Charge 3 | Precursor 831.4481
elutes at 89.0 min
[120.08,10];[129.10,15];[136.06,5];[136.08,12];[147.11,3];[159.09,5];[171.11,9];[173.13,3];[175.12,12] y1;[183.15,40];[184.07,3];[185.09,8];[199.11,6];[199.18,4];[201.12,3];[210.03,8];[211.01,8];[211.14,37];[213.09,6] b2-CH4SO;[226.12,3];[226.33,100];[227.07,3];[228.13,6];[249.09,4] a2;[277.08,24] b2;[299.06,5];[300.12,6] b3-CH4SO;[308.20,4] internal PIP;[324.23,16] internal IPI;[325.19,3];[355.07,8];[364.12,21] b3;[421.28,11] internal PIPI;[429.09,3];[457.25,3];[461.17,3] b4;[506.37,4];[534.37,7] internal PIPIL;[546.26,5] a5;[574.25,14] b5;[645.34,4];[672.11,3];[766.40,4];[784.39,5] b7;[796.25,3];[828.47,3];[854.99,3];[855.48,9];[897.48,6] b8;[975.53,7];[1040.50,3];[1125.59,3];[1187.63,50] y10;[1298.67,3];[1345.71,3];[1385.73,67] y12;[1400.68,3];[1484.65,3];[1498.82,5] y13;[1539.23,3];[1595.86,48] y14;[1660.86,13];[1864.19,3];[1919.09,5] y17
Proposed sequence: M(ox)ESPIPILPLPTPDSETEKLIR - very strong, 99%
PTMs: oxidation on M1
Molecular formula: C111H186N26O36S
Precursor error: -0.8 ppm
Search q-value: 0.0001
Residues whose order the peaks leave open: M1-E2, P6-I7, P11-T12, P13-I21

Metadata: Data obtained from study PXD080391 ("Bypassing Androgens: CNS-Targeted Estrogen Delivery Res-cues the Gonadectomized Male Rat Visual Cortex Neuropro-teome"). Source species: Rattus norvegicus. The study asks how androgen deprivation by orchiectomy changes the visual cortex proteome of male Brown Norway rats. It also tests whether brain-targeted estradiol delivery from DHED prodrug eye drops reverses these changes. The discovery comparison is intact (naive) versus orchiectomized rats, n=5 each; a second set compares orchiectomized rats given DHED or vehicle eye drops for 21 days. Experimental condition: strain: Brown Norway; material: visual cortex. Peptides were produced with trypsin as the protease. The experiment used Orbitrap Exploris 480 as its mass spectrometer.